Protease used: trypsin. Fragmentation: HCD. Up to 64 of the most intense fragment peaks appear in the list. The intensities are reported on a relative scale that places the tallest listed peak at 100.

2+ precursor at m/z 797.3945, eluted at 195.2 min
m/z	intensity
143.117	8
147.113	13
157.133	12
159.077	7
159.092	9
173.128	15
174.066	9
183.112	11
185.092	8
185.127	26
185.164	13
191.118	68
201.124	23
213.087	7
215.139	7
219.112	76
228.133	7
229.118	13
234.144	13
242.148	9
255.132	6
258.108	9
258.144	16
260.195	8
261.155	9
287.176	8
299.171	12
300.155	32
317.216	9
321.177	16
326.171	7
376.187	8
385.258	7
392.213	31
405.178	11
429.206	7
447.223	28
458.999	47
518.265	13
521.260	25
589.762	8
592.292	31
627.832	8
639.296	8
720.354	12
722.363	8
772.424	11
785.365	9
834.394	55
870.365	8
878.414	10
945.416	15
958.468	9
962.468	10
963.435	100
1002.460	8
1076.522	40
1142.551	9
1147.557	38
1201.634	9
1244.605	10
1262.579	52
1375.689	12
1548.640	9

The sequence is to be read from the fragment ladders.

The precursor's neutral mass is 1592.774 Da, given m/z 797.3945 and charge 2+.

For the y series, read from the C-terminus and start from water plus a proton (19.018):
y1 147.113: +128.095 = K
y2 234.144: +87.031 = S
y3 321.177: +87.033 = S
y4 392.213: +71.036 = A
y5 521.260: +129.047 = E
y6 592.292: +71.032 = A
y7 720.354: +128.062 = Q
y8 834.394: +114.040 = N
y9 963.435: +129.041 = possibly E
y10 1076.522: +113.087 = L/I
y11 1147.557: +71.035 = A
y12 1262.579: +115.022 = D
Interval from the last y ion to the full peptide (MH+): 331.20 = an open gap

b ions: N-terminus first, starting mass one proton (1.007):
b2 219.112: +218.105 = a gap, perhaps A + F
b4 447.223: +228.111 = a gap, perhaps D + L/I, or E + V, or M + P
b5 518.265: +71.042 = A

Across the two ladders, b 219.112 to the complement of y 1262.579: 113.10 = L/I

Combined: [218.105]LDAL[129.041]NQAEASSK. These steps give only the mass of each gap. Leu and Ile weigh the same, so both are written L.

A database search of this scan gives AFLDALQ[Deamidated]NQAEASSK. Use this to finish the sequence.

Gap 218.105 -> AF (218.106)
Gap 129.041 -> Q[Deamidated] (129.043)
Peptide mass: 1592.768 Da (calculated).

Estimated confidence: 99%
Matched peaks: y1 +K 147.113, y2 +S 234.144, y3 +S 321.177, y4 +A 392.213, y5 +E 521.260, y6 +A 592.292, y7 +Q 720.354, y8 +N 834.394, y9 +Q[Deamidated] 963.435, y10 +L 1076.522, y11 +A 1147.557, y12 +D 1262.579, b2 +AF 219.112, b4 +LD 447.223, b5 +A 518.265, y9-H2O 945.416, a2 191.118, AL-CO internal 157.133, AS internal 159.077, AL internal 185.127, LD-CO internal 201.124, LD internal 229.118, LDA internal 300.155, FLD internal 376.187